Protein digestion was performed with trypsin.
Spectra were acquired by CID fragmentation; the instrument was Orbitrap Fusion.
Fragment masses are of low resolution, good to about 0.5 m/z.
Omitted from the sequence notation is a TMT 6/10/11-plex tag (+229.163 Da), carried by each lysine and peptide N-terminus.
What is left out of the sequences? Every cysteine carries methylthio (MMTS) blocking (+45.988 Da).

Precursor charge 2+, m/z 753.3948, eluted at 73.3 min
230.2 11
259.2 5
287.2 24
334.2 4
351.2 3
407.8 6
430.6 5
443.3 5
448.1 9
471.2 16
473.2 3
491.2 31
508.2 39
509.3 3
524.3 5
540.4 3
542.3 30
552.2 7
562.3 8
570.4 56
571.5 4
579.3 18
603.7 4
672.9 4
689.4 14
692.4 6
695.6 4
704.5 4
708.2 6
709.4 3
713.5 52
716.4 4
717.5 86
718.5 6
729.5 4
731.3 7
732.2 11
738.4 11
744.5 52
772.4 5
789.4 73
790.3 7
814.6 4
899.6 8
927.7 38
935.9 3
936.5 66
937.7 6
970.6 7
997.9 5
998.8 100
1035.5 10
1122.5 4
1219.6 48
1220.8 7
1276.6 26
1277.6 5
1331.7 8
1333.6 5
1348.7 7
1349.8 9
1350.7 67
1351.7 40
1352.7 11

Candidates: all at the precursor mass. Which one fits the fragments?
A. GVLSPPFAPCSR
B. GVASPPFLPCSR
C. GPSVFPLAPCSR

Option C. b and y ions with a match: 7 for A, 6 for B and 16 for C.

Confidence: 99%
Interpreted peaks:
259.2	a1
287.2	b1
443.3	a3
471.2	b3
491.2	y4-NH3
508.2	y4
509.3	y4 iso1
542.3	a4
570.4	b4
571.5	b4 iso1
579.3	y5
689.4	a5
692.4	y6
717.5	b5
718.5	b5 iso1
744.5	precursor-H2O^2
772.4	y7-NH3
789.4	y7
790.3	y7 iso1
814.6	b6
899.6	a7
927.7	b7
936.5	y8
937.7	y8 iso1
970.6	a8
998.8	b8
1035.5	y9
1122.5	y10
1219.6	y11
1220.8	y11 iso1
1331.7	b11